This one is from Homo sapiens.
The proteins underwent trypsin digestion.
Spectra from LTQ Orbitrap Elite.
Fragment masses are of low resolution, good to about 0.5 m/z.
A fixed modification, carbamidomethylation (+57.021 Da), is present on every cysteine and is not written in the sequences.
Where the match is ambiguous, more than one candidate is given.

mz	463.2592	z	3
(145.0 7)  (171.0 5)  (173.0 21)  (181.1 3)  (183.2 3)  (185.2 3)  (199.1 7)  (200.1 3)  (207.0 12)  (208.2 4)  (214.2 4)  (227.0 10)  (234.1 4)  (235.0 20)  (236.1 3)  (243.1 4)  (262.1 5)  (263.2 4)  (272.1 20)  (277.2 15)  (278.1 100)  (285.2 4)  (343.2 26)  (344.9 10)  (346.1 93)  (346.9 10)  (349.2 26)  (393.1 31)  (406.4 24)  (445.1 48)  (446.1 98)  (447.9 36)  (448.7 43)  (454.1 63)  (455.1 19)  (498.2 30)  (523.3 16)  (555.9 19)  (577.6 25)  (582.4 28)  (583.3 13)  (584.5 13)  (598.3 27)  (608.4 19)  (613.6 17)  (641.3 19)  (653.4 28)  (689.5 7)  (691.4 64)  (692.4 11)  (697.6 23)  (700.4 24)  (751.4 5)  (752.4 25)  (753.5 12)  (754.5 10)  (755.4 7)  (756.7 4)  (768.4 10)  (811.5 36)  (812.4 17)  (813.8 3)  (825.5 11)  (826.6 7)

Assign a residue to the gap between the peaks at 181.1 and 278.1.
The spacing comes out at 97.0. That corresponds to proline (P), residue mass 97.1.

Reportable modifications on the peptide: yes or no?
Yes, it is modified: a heavy SILAC label on R14.

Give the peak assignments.
181.1: y_1 +R(+6.02)
278.1: y_2 +P
393.1: y_3 +D
577.6: y_5 +LA
691.4: y_6 +N
523.3: y_10^2
608.4: y_12^2 +VA
173.0: b_2 +TA
272.1: b_3 +V
343.2: b_4 +A
598.3: b_7 +PSA
349.2: b_8^2 +V
811.5: b_9 +N
406.4: b_9^2
498.2: b_11^2 +LA
555.9: b_12^2 +D
145.0: a_2
692.4: y_6 M+1
812.4: b_9 M+1

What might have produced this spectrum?
TAVAPSAVNLADPR(+6.02) [near certain]

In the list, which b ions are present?
b2, b3, b4, b7, b8, b9, b11 and b12.

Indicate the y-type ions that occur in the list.
y1, y2, y3, y5, y6, y10 and y12.